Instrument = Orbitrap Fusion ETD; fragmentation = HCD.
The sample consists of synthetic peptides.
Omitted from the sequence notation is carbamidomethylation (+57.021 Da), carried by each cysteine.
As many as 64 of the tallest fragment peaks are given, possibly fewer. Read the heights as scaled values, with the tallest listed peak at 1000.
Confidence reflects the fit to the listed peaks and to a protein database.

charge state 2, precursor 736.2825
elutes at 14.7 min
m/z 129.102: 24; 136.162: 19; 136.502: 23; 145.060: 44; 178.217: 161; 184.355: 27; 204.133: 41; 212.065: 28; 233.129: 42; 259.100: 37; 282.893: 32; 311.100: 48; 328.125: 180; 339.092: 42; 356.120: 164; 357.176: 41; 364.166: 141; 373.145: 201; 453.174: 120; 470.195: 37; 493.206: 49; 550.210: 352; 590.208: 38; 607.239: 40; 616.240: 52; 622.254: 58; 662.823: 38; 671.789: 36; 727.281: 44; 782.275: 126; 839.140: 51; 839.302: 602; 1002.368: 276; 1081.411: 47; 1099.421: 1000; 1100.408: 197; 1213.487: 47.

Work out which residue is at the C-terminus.
Lysine, symbol K.

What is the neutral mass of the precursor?
The expression (m/z − 1.00728) × 2 evaluates to 1470.550 Da.

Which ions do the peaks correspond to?
ion	m/z
y1-H2O	129.10
b2	145.06
y2	204.13
b3	259.10
b4-NH3	356.12
y3	364.17
b4	373.15
b5-NH3	453.17
b5	470.20
y4	493.21
y9++	550.21
y10++	607.24
b6-NH3	616.24
y5	622.25
precursor-H2O++	727.28
y6	782.28
y7	839.30
y8	1002.37
y9-H2O	1081.41
y9	1099.42
y9 iso1	1100.41
y10	1213.49

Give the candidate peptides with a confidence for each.
SGNNPYGCEECGK (very strong, 99%)

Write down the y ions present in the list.
y2, y3, y4, y5, y6, y7, y8, y9 and y10.

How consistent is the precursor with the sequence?
The calculated m/z comes out at 736.2825, for an error of 0.0 ppm.

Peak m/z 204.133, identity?
m/z 204.133 = y2; the last 2 residues (GK), charge 1+.